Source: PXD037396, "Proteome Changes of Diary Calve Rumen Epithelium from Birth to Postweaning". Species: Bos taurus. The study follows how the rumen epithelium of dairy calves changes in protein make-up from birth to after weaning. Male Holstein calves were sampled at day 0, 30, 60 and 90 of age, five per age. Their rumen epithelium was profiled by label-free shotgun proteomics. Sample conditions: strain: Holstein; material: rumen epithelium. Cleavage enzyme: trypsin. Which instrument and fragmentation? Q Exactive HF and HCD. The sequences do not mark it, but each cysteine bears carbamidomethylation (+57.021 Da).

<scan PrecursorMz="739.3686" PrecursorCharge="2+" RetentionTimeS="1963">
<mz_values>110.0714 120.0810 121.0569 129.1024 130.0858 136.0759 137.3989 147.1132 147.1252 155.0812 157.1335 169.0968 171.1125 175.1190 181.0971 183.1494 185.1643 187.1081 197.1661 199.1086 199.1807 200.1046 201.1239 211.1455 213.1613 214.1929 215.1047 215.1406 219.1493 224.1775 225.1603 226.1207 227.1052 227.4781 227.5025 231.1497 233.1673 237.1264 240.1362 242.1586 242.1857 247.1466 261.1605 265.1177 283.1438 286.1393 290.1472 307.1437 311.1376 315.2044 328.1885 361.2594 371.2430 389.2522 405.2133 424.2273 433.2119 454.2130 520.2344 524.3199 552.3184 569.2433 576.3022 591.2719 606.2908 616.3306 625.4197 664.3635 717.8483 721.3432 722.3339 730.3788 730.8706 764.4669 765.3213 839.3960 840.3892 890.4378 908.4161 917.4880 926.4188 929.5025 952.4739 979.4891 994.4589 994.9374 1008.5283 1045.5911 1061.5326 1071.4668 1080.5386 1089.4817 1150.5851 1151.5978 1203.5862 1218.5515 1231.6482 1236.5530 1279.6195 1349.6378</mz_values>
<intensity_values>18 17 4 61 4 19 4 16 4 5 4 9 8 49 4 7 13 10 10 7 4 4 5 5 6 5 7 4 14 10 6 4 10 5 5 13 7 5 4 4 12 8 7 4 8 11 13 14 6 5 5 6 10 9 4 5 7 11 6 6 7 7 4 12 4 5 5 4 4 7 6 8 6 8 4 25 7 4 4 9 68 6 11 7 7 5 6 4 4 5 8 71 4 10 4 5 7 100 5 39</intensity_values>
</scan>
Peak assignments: 175.1190 [y1 +R] | 290.1472 [y2 +D] | 520.2344 [y4 +TE] | 591.2719 [y5 +A] | 839.3960 [y7 +TF] | 926.4188 [y8 +S] | 1089.4817 [y9 +Y] | 1236.5530 [y10 +F] | 1349.6378 [y11 +L] | 242.1857 [b2 +KL] | 389.2522 [b3 +F] | 552.3184 [b4 +Y] | 908.4161 [y8-H2O] | 1071.4668 [y9-H2O] | 1218.5515 [y10-H2O] | 224.1775 [b2-H2O] | 225.1603 [b2-NH3] | 371.2430 [b3-H2O] | 214.1929 [a2] | 361.2594 [a3] | 524.3199 [a4] | 261.1605 [int. LF] | 283.1438 [int. FY-CO] | 311.1376 [int. FY] | 120.0810 [immonium F] | 136.0759 [immonium Y]
Candidate: KLFYSTFATEDR
Conf.: secure
Other possibilities: none
PTMs: none
Formula: C68H100N16O21
Precursor error: -1.5 ppm
Species: Bos taurus
Measured neutral mass: 1476.723 Da